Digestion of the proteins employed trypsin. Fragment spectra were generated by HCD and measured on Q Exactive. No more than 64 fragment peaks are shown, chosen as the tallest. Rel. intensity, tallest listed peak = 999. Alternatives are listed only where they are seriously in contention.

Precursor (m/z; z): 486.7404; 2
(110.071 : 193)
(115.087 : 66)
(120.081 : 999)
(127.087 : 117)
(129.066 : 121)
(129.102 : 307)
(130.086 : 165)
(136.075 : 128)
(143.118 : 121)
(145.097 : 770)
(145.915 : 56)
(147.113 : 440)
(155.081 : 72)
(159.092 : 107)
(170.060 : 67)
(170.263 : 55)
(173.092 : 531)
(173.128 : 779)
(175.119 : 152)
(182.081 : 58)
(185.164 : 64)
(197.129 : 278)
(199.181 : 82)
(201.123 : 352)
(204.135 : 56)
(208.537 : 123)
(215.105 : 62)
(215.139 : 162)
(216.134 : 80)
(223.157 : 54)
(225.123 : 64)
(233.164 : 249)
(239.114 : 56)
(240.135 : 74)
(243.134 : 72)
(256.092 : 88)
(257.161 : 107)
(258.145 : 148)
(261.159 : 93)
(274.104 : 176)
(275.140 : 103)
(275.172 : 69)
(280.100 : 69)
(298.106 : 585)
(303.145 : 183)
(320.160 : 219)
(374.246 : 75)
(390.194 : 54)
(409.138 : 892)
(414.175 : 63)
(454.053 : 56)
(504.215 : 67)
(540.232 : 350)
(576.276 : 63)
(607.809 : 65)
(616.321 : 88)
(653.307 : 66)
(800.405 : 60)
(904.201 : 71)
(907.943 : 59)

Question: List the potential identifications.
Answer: TAFILEC(triox)K [0.90]

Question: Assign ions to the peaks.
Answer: Imm-F (120.081); y3-H2O (409.138); a2 (145.097); y2 (298.106); b2 (173.092); y1 (147.113); y4 (540.232); y1-H2O (129.102); FI-CO internal (233.164); b3 (320.160); y1-NH3 (130.086); LE-CO internal (215.139); FI internal (261.159); FIL internal (374.246); b2-H2O (155.081); LE internal (243.134); LE-H2O internal (225.123)

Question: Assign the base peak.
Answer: Ion Imm-F is the peak at m/z 120.081: the immonium ion of phenylalanine.

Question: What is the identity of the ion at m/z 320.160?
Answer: The m/z 320.160 peak is b3, meaning the first 3 residues (TAF), charge 1+.